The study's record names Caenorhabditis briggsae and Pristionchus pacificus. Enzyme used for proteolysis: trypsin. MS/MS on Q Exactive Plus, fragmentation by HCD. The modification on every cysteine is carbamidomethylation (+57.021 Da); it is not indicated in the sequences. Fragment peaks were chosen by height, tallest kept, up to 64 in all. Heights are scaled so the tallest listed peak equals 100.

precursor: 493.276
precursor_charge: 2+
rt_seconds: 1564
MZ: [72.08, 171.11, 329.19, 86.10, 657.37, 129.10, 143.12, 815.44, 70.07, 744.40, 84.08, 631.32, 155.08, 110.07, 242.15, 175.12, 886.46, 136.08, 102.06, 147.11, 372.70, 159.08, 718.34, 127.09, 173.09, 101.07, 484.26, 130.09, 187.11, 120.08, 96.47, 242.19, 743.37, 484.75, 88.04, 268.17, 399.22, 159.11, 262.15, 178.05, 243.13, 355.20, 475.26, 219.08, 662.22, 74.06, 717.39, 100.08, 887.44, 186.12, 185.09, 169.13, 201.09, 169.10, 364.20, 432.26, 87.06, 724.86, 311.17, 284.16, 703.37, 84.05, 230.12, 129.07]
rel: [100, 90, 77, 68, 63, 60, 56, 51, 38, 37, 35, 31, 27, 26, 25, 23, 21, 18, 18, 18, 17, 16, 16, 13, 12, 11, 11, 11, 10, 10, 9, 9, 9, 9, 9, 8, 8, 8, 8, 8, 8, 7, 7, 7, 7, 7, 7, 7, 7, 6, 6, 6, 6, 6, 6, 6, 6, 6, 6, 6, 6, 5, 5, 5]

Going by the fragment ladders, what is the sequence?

Given a precursor m/z of 493.276 and a charge of 2+, the neutral mass equals 984.537 Da.

Reading the y ions from the C-terminus, with water plus a proton (19.018) as the start:
y1 175.12: +156.10 = R
y2 262.15: +87.03 = S
y4 432.26: +170.11 = a gap, perhaps A + V, or G + L/I
y6 657.37: +225.11 = a gap, perhaps P + Q
y7 744.40: +87.03 = S
y8 815.44: +71.04 = A
y9 886.46: +71.02 = A
Remaining mass between the last y ion and MH+: 99.08 = V

b ions in order from the N-terminus, measured from a proton (1.007):
b2 171.11: +170.10 = a gap, perhaps A + V, or G + L/I
b3 242.15: +71.04 = A
b4 329.19: +87.04 = S

These singly charged ions give only part of the sequence: VAAS(225.11 Da)(170.11 Da)SR.

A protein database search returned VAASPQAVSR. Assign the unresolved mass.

- PQ: calculated 225.111, observed 225.11
- AV: calculated 170.106, observed 170.11
Its calculated mass is 984.535 Da, and the precursor gives 984.537.

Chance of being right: 0.99
Matched peaks: Imm-V at 72.08, b2+ at 171.11, b4+ at 329.19, y6+ at 657.37, a2+ at 143.12, y8+ at 815.44, Imm-P at 70.07, y7+ at 744.40, b3+ at 242.15, y1+ at 175.12, y9+ at 886.46, y7++ at 372.70, AS internal at 159.08, Imm-Q at 101.07, p-H2O++ at 484.26, VS internal at 187.11, p-NH3++ at 484.75, y8-H2O++ at 399.22, VS-CO internal at 159.11, y2+ at 262.15, SP internal at 185.09, VS-H2O internal at 169.10, y4+ at 432.26, b4-H2O+ at 311.17, Imm-Q-NH3 at 84.05, AAS internal at 230.12